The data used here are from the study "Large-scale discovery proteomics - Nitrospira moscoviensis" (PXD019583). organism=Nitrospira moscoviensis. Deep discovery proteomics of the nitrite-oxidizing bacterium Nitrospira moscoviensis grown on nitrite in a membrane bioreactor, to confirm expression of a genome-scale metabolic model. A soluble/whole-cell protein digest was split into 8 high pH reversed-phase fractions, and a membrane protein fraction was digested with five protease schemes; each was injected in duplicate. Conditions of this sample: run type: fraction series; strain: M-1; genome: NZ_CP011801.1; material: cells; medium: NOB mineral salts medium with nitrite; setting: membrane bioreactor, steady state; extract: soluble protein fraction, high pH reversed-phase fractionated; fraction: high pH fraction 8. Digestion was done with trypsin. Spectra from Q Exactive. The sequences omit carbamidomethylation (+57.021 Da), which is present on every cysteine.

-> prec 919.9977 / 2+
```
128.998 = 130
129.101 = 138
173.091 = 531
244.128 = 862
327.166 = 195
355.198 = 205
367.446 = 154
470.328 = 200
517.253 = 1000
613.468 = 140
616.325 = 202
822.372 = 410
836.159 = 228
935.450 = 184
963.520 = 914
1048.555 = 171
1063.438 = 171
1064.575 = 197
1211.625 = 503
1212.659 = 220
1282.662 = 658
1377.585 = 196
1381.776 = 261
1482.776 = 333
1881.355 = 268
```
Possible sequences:
  TAAITVAFTPHLVPMNR 99%
Chemical formula: C83H135N23O22S; Explained intensity: 61%; Taxon: Nitrospira moscoviensis; Precursor neutral mass: 1837.981 Da
Annotation:
517.25	y4
963.52	y8
244.13	b3
1282.66	y11
173.09	b2
1211.63	y10
1482.78	y13
616.33	y5
1064.58	y9